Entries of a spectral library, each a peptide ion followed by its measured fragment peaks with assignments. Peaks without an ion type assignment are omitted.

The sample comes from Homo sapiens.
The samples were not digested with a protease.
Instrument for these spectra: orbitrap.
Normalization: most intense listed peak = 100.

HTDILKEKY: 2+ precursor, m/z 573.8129
BEGIN PEAKS
84.081 / 19% "immonium K-NH3"
86.097 / 6% "immonium L/I"
110.072 / 100% "immonium H"
136.076 / 4% "immonium Y"
211.119 / 6% "a_2"
221.104 / 2% "b_2-H2O"
229.120 / 4% "internal DI"
239.115 / 19% "b_2"
240.135 / 24% "internal KE-H2O"
242.187 / 9% "internal LK"
258.147 / 3% "internal KE"
293.151 / 3% "y_2-NH3"
310.177 / 17% "y_2"
330.167 / 10% "internal TDI"
336.131 / 5% "b_3-H2O"
354.141 / 11% "b_3"
386.240 / 8% "internal KEK"
410.221 / 5% "b_7-H2O 2+"
421.213 / 5% "y_3-H2O"
439.226 / 8% "y_3"
443.253 / 5% "internal TDIL"
449.216 / 5% "b_4-H2O"
467.226 / 12% "b_4"
474.270 / 16% "b_8-H2O 2+"
483.275 / 12% "b_8 2+"
484.316 / 3% "internal ILKE"
499.328 / 2% "internal LKEK"
552.318 / 3% "a_5"
562.299 / 8% "b_5-H2O"
564.808 / 21% "parent-H2O 2+"
567.316 / 7% "y_4"
580.311 / 11% "b_5"
680.402 / 3% "y_5"
690.400 / 4% "b_6-H2O"
708.411 / 4% "b_6"
793.484 / 4% "y_6"
819.440 / 15% "b_7-H2O"
837.453 / 3% "b_7"
908.507 / 8% "y_7"
1009.561 / 8% "y_8"
END PEAKS
Estimated confidence: confident, 99%

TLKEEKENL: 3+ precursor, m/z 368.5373
BEGIN PEAKS
84.082 / 43% "immonium K-NH3"
86.097 / 100% "immonium L/I"
102.056 / 12% "immonium E"
132.103 / 14% "y_1"
187.145 / 75% "a_2"
197.129 / 5% "b_2-H2O"
215.140 / 8% "b_2"
387.188 / 4% "internal KEE"
420.730 / 5% "b_7-H2O 2+"
429.735 / 3% "b_7 2+"
472.280 / 3% "b_4"
478.244 / 5% "b_8-NH3 2+"
501.783 / 3% "y_8 2+"
515.286 / 4% "internal KEEK"
601.323 / 4% "b_5"
743.361 / 3% "y_6-H2O"
761.370 / 8% "y_6"
872.443 / 17% "y_7-NH3"
889.462 / 15% "y_7"
END PEAKS
Estimated confidence: confident, 99%

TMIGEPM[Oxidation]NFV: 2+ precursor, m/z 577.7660
BEGIN PEAKS
84.044 / 4% "immonium E-H2O"
86.097 / 52% "immonium L/I"
87.056 / 11% "immonium N"
102.056 / 4% "immonium E"
104.054 / 4% "immonium M"
118.087 / 10% "y_1"
120.082 / 100% "immonium F"
171.113 / 6% "internal IG"
187.072 / 5% "internal GE"
205.101 / 81% "a_2"
233.096 / 64% "b_2"
234.125 / 10% "internal NF-CO"
245.096 / 38% "internal PM[Oxidation]"
262.121 / 13% "internal NF"
265.155 / 13% "y_2"
300.157 / 9% "internal IGE"
346.181 / 7% "b_3"
359.139 / 49% "internal PM[Oxidation]N"
409.156 / 6% "internal M[Oxidation]NF"
506.208 / 19% "internal PM[Oxidation]NF"
532.246 / 10% "b_5"
559.290 / 12% "y_5-CH4SO"
606.259 / 13% "y_5-NH3"
623.289 / 28% "y_5"
629.298 / 5% "b_6"
776.332 / 6% "b_7"
890.379 / 4% "b_8"
END PEAKS
Estimated confidence: confident, 99%